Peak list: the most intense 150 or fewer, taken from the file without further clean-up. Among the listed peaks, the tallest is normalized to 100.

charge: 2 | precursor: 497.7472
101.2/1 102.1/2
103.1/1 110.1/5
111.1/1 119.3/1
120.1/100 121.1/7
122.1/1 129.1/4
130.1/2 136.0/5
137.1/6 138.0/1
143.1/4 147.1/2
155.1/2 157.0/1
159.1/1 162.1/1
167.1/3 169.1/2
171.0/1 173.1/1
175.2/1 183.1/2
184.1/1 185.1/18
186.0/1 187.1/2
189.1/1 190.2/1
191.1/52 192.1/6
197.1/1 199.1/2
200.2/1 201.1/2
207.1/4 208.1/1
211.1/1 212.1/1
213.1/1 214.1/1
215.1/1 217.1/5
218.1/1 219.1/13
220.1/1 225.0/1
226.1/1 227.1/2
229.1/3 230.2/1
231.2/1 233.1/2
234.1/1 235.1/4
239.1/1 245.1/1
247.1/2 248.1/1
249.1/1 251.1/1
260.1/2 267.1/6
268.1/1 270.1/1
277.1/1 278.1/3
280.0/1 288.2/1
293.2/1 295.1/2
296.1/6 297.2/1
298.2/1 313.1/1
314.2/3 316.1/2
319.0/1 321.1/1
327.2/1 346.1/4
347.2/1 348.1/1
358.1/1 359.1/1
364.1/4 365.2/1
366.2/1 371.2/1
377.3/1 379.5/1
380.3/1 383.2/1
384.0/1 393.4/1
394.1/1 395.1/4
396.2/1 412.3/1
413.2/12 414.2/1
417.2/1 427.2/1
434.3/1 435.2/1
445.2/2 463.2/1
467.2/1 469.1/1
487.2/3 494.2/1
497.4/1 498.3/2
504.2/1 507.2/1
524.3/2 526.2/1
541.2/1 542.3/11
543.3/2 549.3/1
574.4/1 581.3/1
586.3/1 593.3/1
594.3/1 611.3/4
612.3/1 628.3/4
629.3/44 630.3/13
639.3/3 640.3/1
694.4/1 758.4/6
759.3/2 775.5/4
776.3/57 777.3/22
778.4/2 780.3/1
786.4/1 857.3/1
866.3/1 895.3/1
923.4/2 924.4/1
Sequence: AFFSEVER(+10.01) [secure]
Protein: Proliferation-associated protein 2G4 (PA2G4, Q9UQ80); Organism: Homo sapiens
Assignments: 185.1 y1 | 314.2 y2 | 413.2 y3 | 542.3 y4 | 629.3 y5 | 776.3 y6 | 923.4 y7 | 219.1 b2 | 167.1 y1-18 | 296.1 y2-18 | 395.1 y3-18 | 611.3 y5-18 | 758.4 y6-18 | 201.1 b2-18 | 191.1 a2 | 120.1 Imm-F | 396.2 y3-18 isotope | 414.2 y3 isotope | 543.3 y4 isotope | 612.3 y5-18 isotope | 630.3 y5 isotope | 777.3 y6 isotope | 924.4 y7 isotope

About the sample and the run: The sample was prepared from Homo sapiens. Analysis was carried out on Orbitrap Fusion. Fragment m/z values are accurate only to about 0.5.